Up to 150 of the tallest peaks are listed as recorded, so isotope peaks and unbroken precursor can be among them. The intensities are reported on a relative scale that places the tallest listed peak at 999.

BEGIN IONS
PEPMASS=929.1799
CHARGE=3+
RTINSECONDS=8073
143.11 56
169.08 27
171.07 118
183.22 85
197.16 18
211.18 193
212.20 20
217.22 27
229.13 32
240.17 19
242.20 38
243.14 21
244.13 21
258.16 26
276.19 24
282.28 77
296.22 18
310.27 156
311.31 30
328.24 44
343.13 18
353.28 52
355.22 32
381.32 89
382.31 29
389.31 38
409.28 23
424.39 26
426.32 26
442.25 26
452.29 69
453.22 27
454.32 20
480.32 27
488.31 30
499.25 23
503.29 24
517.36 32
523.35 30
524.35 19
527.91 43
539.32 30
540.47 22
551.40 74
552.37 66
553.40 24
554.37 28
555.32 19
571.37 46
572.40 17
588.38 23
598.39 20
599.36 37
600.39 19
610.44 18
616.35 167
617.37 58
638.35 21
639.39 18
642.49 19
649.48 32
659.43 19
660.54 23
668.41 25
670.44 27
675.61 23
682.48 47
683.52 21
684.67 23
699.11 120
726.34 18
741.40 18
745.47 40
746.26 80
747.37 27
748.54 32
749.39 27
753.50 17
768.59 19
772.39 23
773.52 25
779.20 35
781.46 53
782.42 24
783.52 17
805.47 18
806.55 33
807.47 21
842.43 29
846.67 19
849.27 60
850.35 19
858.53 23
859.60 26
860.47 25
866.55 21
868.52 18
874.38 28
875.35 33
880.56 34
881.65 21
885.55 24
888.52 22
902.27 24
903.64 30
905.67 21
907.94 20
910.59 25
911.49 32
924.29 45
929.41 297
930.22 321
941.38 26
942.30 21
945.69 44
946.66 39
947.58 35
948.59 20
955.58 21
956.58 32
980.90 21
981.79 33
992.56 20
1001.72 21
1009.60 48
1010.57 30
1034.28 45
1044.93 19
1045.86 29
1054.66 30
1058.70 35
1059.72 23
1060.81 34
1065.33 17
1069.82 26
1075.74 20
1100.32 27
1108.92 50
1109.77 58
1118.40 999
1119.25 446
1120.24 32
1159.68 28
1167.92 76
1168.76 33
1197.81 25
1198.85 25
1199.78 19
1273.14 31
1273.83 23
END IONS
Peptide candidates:
* AVAPLVPAADALVLDSTTLSIEQVIEK and a sodium ion in place of a proton (+21.982 Da), position not fixed by the fragments, 90%
Fragment ions:
mz,ion
171.07,b2
242.20,b3
276.19,y2
389.31,y3
452.29,b5
453.22,b5 13C
488.31,y4
551.40,b6
616.35,y5
617.37,y5 13C
745.47,y6
858.53,y7
1058.70,y9
1059.72,y9 13C
1118.40,y21^2
1159.68,y10

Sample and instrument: Cleavage enzyme: trypsin. Recorded with HCD fragmentation (instrument: Orbitrap Fusion). Low-resolution MS/MS; allow 0.5 m/z on fragment masses.